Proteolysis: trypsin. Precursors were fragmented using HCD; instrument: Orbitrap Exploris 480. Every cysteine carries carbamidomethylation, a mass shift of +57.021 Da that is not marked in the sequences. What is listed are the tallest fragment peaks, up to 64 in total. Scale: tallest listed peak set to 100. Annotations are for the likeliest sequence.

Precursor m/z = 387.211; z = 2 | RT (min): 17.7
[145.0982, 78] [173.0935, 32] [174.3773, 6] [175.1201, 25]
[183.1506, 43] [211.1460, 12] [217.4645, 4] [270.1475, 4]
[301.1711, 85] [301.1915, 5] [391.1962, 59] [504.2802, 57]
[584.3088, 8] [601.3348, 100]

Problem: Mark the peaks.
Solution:
ion	m/z
y1	175.1201
y3	391.1962
y4	504.2802
y5	601.3348
y5^2+	301.1711
b2	173.0935
b3	270.1475
y5-NH3	584.3088
a2	145.0982
int(PL-CO)	183.1506
int(PL)	211.1460

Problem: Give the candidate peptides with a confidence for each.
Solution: TAPLSER
Estimated probability: 0.95

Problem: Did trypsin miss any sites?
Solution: Missed cleavages: none.